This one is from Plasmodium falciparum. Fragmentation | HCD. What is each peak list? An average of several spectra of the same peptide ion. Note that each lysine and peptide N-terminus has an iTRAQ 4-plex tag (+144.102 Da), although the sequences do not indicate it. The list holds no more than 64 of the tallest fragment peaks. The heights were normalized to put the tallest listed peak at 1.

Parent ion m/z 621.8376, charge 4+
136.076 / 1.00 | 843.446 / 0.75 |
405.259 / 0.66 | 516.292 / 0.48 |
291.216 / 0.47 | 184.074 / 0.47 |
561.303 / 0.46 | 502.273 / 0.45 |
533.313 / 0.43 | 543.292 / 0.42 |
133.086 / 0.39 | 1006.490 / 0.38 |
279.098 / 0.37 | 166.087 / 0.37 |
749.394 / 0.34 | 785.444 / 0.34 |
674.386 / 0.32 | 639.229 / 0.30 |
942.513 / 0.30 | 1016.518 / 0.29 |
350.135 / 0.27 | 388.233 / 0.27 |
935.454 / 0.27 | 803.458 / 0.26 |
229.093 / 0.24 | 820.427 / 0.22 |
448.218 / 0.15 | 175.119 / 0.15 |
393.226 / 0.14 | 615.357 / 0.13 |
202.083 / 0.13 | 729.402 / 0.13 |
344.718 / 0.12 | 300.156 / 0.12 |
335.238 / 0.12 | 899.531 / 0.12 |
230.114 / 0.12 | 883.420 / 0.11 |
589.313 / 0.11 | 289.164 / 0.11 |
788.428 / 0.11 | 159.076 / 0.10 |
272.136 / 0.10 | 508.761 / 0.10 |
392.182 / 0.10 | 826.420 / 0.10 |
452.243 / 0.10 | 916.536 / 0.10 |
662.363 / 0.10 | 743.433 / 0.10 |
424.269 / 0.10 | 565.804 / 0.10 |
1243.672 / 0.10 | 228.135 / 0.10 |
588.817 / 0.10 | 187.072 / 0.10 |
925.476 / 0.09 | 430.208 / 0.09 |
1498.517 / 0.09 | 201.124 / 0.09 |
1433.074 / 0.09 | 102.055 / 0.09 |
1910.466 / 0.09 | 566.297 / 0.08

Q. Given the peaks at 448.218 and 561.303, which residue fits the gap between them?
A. The spacing comes out at 113.085. That corresponds to leucine or isoleucine (L/I), residue mass 113.084.

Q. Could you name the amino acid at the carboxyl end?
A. Arginine (R)

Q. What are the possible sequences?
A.
  SESIINNNIISNVVNNLNVNR - very high

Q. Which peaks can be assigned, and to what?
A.
  843.45 y7
  561.30 b4
  502.27 y4
  533.31 a4
  543.29 b4-H2O
  674.39 b5
  942.51 y8
  1016.52 b8
  388.23 y3
  448.22 b3
  175.12 y1
  615.36 y5
  729.40 y6
  289.16 y2
  788.43 b6
  272.14 y2-NH3
  826.42 y7-NH3
  925.48 y8-NH3
  430.21 b3-H2O
  102.06 E immonium

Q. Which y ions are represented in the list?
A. y1, y2, y3, y4, y5, y6, y7 and y8.

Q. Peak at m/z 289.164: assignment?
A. The ion at m/z 289.164 is y2, corresponding to the last 2 residues (NR), charge 1+.

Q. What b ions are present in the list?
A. b3, b4, b5, b6 and b8.